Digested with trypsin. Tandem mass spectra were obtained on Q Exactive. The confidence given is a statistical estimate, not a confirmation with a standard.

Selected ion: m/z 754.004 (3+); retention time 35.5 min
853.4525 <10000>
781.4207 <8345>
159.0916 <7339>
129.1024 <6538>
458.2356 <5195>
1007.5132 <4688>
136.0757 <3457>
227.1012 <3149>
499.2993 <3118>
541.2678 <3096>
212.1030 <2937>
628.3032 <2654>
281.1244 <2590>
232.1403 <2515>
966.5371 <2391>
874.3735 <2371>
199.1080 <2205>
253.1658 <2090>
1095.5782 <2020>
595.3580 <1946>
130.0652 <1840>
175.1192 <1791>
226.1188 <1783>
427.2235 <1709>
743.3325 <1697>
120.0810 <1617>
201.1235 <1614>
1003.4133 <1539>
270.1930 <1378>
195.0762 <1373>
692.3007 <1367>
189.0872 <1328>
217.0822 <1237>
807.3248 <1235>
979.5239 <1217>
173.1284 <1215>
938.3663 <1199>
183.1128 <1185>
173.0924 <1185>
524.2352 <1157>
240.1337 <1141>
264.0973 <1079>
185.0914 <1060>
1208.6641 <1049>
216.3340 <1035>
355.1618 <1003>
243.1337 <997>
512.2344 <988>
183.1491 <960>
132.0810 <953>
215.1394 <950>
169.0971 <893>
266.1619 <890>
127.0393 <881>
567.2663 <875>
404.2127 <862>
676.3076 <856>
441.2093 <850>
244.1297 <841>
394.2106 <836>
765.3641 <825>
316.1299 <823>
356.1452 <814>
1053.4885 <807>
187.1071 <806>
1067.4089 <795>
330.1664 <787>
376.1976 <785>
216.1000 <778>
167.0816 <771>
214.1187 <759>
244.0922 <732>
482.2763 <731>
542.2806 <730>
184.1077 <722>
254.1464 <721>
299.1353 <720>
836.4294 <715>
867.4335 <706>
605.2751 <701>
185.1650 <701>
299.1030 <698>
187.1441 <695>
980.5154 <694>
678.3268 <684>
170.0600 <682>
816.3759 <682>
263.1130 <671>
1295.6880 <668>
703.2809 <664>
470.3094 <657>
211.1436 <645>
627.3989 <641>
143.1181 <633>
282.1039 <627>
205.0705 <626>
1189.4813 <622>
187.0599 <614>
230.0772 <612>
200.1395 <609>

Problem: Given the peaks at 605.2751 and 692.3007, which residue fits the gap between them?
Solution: Spacing 87.0256 -> serine (S), residue mass 87.0320.

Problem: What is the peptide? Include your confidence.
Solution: IRPLDADPEWEMDSM[+15.9949]PEGR (98%)

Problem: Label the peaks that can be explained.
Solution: 781.4207 -> b7+, 159.0916 -> imm. W, 458.2356 -> y4+, 1007.5132 -> b9+, 628.3032 -> y6-CH4SO+, 232.1403 -> y2+, 874.3735 -> y8-CH4SO+, 253.1658 -> b2-NH3+, 595.3580 -> b5+, 175.1192 -> y1+, 743.3325 -> y7-CH4SO+, 1003.4133 -> y9-CH4SO+, 270.1930 -> b2+, 692.3007 -> y6+, 807.3248 -> y7+, 979.5239 -> a9+, 938.3663 -> y8+, 512.2344 -> int. PLDAD, 441.2093 -> y4-NH3+, 1067.4089 -> y9+, 605.2751 -> y5+
Probable second peptide in the scan: NPSLELPQEPLNR, 2+, precursor 753.90. Ions: 212.1030 -> b2+, 299.1353 -> b3+, 499.2993 -> y4+, 853.4525 -> y7+, 966.5371 -> y8+, 1095.5782 -> y9+, 1208.6641 -> y10+, 1295.6880 -> y11+